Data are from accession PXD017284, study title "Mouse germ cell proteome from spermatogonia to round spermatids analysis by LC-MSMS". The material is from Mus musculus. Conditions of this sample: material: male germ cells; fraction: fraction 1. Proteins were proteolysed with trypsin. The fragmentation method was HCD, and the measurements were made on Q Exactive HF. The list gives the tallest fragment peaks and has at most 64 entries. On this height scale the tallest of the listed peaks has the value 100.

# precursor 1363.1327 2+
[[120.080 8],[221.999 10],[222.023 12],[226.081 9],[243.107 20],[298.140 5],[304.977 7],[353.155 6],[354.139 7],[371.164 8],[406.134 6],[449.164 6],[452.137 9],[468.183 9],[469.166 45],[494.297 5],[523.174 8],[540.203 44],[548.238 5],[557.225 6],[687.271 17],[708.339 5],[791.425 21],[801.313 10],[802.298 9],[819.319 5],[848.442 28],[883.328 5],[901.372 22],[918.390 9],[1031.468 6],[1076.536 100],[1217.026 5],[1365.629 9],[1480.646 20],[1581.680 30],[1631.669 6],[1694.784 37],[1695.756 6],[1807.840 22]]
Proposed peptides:
1. QNQDAFDVIITDSSDPMGPAESLFK	99%
PTMs: none
Monoisotopic mass: 2724.2589 Da
Bond coverage: 13 of 24
From protein: Spermidine synthase (Srm, Q64674)
Position in protein: 162-186
Protein's organism: Mus musculus
Identified fragments: 494.297 = y4, 791.425 = y7, 848.442 = y8, 1076.536 = y10, 1365.629 = y13, 1480.646 = y14, 1581.680 = y15, 1694.784 = y16, 1807.840 = y17, 243.107 = b2, 371.164 = b3, 557.225 = b5, 819.319 = b7, 918.390 = b8, 1031.468 = b9, 226.081 = b2-17, 353.155 = b3-18, 354.139 = b3-17, 468.183 = b4-18, 469.166 = b4-17, 540.203 = b5-17, 687.271 = b6-17, 801.313 = b7-18, 802.298 = b7-17, 901.372 = b8-17, 298.140 = internal PAE, 449.164 = internal DAFD, 120.080 = imm F